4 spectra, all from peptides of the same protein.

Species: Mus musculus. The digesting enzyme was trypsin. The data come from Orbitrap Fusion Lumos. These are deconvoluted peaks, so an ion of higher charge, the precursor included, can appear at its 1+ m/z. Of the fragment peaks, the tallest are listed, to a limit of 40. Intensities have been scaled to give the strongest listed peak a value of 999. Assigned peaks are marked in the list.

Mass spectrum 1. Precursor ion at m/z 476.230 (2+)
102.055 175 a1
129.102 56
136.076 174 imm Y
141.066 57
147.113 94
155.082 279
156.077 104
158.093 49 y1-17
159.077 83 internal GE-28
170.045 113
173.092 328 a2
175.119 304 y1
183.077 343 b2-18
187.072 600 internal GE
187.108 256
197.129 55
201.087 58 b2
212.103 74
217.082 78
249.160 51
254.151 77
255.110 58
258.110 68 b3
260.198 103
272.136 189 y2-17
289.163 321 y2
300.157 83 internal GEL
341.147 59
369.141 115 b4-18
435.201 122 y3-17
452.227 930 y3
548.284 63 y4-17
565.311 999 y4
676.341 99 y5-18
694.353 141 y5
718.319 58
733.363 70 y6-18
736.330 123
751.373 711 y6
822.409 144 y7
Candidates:
- EAGELYNR, probability 0.99

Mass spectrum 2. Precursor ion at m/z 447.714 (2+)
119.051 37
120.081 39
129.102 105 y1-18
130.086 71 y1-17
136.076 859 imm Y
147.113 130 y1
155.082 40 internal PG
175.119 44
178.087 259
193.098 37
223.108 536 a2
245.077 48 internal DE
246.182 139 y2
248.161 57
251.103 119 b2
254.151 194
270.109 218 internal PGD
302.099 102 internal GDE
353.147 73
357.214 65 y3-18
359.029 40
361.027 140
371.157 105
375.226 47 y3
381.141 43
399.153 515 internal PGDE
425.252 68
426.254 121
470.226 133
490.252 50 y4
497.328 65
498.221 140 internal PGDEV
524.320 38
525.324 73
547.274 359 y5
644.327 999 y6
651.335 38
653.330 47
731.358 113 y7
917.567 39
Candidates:
- YSPGDEVK, probability 0.99

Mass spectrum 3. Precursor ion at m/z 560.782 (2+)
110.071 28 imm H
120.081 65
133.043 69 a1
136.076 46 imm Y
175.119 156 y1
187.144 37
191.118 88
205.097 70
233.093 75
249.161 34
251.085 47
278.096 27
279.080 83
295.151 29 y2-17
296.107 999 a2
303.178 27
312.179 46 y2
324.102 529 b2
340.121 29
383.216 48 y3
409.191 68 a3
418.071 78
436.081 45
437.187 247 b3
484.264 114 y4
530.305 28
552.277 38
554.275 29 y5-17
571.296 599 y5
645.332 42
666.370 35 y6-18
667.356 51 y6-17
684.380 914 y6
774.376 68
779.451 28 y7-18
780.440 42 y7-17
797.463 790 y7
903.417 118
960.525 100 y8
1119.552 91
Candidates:
- C(+57.02)YILSTAHR, probability 0.99

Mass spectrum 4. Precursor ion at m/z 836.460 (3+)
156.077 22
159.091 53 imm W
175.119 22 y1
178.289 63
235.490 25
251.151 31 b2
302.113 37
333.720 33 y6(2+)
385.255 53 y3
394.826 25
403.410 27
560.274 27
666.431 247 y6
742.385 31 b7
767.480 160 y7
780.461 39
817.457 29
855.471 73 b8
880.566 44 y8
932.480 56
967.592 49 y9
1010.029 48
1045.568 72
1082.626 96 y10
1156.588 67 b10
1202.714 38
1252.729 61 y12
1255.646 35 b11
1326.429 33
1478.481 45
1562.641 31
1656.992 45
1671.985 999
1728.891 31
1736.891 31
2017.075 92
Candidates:
- LHLSSGFLWDVGLDSLTPALPLR, probability 0.99

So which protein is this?
Protein RRP5 homolog (Pdcd11, Q6NS46).